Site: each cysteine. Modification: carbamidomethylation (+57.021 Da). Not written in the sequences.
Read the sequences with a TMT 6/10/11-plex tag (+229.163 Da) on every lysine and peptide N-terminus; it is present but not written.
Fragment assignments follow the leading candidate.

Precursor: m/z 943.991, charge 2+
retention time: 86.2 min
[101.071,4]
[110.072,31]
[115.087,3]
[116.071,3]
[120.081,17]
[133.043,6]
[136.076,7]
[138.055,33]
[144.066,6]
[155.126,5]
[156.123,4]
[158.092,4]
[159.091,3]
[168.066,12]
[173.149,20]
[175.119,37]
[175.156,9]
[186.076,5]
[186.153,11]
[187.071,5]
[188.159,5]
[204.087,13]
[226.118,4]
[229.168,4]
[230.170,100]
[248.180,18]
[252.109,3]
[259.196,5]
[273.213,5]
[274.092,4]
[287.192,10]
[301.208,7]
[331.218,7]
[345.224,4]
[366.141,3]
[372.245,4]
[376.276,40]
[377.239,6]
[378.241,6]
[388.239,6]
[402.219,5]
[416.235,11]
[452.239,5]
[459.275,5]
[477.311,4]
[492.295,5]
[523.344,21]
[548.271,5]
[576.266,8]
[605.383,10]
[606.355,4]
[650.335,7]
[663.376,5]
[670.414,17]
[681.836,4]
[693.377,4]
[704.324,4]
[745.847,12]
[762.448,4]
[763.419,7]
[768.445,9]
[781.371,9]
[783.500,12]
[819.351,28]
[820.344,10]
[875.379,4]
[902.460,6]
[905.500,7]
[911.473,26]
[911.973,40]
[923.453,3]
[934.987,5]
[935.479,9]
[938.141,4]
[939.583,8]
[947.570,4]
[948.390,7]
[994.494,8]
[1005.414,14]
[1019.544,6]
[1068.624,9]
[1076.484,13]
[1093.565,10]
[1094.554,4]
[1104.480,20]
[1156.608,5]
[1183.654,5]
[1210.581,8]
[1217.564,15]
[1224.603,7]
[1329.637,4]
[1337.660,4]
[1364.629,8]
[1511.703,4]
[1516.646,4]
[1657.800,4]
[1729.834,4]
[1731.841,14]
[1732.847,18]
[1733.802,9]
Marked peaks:
y1 376.276
y2 523.344
y3 670.414
y4 783.500
y6 939.583
y7 1068.624
y8 1183.654
b1 287.192
b2 416.235
b3 576.266
b4 704.324
b5 819.351
b6 948.390
b7 1005.414
b8 1104.480
b9 1217.564
b10 1364.629
b11 1511.703
a1 259.196
a2 388.239
a3 548.271
a8 1076.484
precursor-H2O^2+ 934.987
precursor-NH3^2+ 935.479
imm Q 101.071
imm F 120.081
imm C(cam) 133.043
whole tag 230.170
Putative peptide: GECQDEGVLFFK (confidence 99%)
Modifications: only the fixed ones | Calculated mass: 1885.9650 Da | Cleavages seen: 11 of 11

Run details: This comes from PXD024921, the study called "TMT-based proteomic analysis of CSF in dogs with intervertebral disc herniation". The sample is from Canis lupus familiaris. Proteins were digested with trypsin. Acquisition was done on Q Exactive Plus.